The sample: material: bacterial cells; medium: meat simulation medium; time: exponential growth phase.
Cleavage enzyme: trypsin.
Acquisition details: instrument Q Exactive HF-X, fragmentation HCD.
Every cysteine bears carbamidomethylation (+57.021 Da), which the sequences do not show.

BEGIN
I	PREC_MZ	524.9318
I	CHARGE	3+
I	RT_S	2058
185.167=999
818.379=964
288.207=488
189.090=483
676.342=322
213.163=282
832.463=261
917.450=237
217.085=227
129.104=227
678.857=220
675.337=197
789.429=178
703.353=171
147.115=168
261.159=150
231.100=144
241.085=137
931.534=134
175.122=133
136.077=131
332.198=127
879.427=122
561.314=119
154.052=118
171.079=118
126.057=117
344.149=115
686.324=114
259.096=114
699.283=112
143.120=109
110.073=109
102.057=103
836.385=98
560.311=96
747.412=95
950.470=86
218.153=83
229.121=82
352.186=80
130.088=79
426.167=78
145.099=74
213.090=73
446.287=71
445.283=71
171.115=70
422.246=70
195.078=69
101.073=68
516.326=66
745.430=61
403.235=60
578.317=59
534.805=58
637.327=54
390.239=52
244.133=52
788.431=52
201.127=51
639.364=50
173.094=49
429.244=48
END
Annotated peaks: y1 +R at 175.12 | y2 +L at 288.21 | y3 +D at 403.24 | y4 +L at 516.33 | y6 +TQ at 745.43 | y7 +S at 832.46 | y8 +V at 931.53 | y9^2 +H at 534.81 | y10^2 +S at 578.32 | y12^2 +SN at 678.86 | b2 +SE at 217.09 | a2 at 189.09 | Imm-Q at 101.07 | Imm-E at 102.06 | Imm-H at 110.07
What it could be:
1. SESNSHVSTQLDLR (99%)
Molecular formula: C63H105N21O26
Calculated monoisotopic mass: 1571.7540 Da
Error: +12.5 ppm
Explained intensity: 26%
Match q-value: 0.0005
Protein: Endonuclease MutS2 (mutS2, A0AAW8RDT4)
Residues: 703-716
Observed mass: 1571.774 Da
Residues whose order the peaks leave open: S1-E2, S3-N4, T9-Q10
Looks chimeric with: EEIDDLANK [z=2] - y1 at 147.12 | b2 at 259.10 | y2 at 261.16 | y3 at 332.20 | y4 at 445.28 | y5 at 560.31 | y6 at 675.34 | y7 at 788.43